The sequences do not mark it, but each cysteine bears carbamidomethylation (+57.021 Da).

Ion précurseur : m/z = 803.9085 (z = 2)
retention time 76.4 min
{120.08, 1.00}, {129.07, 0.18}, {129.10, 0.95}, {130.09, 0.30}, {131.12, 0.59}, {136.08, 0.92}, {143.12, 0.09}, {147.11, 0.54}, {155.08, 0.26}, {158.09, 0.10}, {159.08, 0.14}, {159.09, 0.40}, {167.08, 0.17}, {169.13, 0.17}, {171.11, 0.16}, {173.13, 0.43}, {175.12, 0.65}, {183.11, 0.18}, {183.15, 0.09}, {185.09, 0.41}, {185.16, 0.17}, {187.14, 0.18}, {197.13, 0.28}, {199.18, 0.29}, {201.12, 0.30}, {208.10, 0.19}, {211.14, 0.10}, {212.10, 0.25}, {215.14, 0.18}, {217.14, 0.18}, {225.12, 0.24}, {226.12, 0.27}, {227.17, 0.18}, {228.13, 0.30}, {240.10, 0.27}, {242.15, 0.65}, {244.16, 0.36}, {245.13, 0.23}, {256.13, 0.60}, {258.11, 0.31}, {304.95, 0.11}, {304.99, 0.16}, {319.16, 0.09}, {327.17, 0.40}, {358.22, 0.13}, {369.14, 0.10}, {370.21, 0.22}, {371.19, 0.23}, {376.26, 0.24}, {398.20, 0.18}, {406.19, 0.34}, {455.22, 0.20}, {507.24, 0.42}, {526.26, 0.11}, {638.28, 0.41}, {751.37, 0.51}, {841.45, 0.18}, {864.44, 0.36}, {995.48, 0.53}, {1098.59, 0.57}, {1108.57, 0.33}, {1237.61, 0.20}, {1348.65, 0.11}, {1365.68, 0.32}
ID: LQQELMILMTSGDK
Conf.: near certain
Runners-up: n/a
Mods: none
Monoisotopic mass: 1605.8106 Da
Intensity explained: 35%
Observed mass: 1605.802 Da
Stretches of unproven order: L1-Q2, G12-D13
Labelled peaks: y1 (147.11) | y3 (319.16) | y4 (406.19) | y5 (507.24) | y6 (638.28) | y7 (751.37) | y8 (864.44) | y9 (995.48) | y10 (1108.57) | y11 (1237.61) | y12 (1365.68) | b2 (242.15) | b3 (370.21) | y1-H2O (129.10) | y1-NH3 (130.09) | y12-NH3 (1348.65) | b2-NH3 (225.12) | LMI internal (358.22) | QEL internal (371.19)

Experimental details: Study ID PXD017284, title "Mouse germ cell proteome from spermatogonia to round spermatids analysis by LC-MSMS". The sample derives from Mus musculus. Conditions of this sample: material: male germ cells; fraction: fraction 4. Proteins were digested with trypsin. Peptides were fragmented with HCD and the spectra were recorded on Q Exactive HF.